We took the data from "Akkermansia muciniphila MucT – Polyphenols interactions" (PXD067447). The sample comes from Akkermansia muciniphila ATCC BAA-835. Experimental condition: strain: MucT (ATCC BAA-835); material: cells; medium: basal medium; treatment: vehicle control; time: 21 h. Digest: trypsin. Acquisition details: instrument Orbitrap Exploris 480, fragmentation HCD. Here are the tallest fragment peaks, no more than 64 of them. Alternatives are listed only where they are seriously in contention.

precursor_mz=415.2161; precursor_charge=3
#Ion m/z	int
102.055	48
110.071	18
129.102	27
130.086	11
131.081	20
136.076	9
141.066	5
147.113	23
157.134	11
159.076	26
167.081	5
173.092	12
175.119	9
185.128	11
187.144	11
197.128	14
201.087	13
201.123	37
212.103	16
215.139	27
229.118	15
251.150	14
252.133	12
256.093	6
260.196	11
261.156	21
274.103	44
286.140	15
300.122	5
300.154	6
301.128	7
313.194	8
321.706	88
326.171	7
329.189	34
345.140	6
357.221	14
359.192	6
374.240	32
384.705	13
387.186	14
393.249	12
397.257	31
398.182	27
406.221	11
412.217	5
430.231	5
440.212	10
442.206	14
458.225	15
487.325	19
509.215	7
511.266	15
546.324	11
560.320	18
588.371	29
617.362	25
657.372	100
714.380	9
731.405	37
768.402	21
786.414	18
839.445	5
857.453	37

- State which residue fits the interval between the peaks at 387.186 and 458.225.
  The two peaks differ by 71.039; this matches alanine (A), residue mass 71.037.

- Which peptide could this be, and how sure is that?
  TGDLAEPYHLK
Estimated confidence: 99%
Alternatives: none in contention

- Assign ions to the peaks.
  102.055 imm(E); 110.071 imm(H); 129.102 y1-H2O; 130.086 y1-NH3; 131.081 a2; 136.076 imm(Y); 141.066 b2-H2O; 147.113 y1; 157.134 internal LA-CO; 159.076 b2; 173.092 internal AE-CO; 185.128 internal LA; 201.087 internal AE; 201.123 internal DL-CO; 229.118 internal DL; 251.150 internal HL; 256.093 b3-H2O; 260.196 y2; 274.103 b3; 286.140 internal GDL; 300.154 internal DLA; 301.128 internal YH; 329.189 y5^2; 359.192 a4; 384.705 y6-H2O^2; 387.186 b4; 397.257 y3; 398.182 internal PYH; 430.231 a5; 440.212 b5-H2O; 458.225 b5; 511.266 internal PYHL; 560.320 y4; 657.372 y5; 768.402 y6-H2O; 786.414 y6; 839.445 y7-H2O; 857.453 y7

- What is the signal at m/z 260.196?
  That peak, m/z 260.196, is y2: the last 2 residues (LK), charge 1+.

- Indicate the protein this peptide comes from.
  Pyruvate kinase (Amuc_0431, B2UNF7), residues 80 to 90.

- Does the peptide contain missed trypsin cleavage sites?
  None present.